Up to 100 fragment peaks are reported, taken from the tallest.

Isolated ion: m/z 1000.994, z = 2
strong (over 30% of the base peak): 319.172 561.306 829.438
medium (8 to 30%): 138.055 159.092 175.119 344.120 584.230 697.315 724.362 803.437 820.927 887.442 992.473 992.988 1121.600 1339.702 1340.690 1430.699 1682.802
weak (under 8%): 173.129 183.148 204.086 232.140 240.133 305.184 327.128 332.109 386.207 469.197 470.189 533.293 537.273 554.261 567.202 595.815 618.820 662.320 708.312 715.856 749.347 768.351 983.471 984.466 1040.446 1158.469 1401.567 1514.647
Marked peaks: y15++ at 829.438; y3 at 319.172; y10++ at 561.306; y10 at 1121.600; b15 at 1682.802; precursor-NH3++ at 992.473; y15-NH3++ at 820.927; y1 at 175.119; y13-NH3 at 1430.699; b3 at 344.120; y13++ at 724.362; y13-NH3++ at 715.856; NDP internal at 327.128; y11++ at 618.820; b5 at 554.261; y2 at 232.140
ID: NNDPIPNN(deam)GRFTILDSGR
How sure: 40%
Could also be: another sequence or form [60%]
Neutral mass: 1999.973 Da

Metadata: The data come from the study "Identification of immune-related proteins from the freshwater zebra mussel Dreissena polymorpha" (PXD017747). organism=Dreissena polymorpha. The protease used was trypsin. Mass spectrometer used: Q Exactive HF.